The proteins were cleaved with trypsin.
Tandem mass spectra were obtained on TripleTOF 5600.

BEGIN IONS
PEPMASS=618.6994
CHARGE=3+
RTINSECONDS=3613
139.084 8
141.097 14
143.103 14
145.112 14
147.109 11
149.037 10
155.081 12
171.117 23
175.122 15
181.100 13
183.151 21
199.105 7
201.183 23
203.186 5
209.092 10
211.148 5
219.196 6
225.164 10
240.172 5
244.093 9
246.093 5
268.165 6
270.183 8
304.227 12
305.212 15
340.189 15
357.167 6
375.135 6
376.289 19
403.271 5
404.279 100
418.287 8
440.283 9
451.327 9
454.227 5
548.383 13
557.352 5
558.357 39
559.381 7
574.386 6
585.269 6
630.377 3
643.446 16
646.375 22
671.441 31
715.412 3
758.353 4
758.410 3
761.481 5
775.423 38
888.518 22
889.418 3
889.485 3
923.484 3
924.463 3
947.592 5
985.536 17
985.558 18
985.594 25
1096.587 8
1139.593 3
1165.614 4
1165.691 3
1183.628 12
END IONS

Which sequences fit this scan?
[+304.2054]-VPGLPTPIENMILR (near certain)

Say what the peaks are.
b(1) = 404.279, b(3) = 558.357, y(6) = 775.423, b(4) = 671.441, y(5) = 646.375, a(1) = 376.289, y(8) = 985.558, a(4) = 643.446, internal PIE = 340.189, y(1) = 175.122, intact tag = 305.212, y(10) = 1183.628, internal PGL = 268.165, internal PIENM = 585.269, internal ENM = 375.135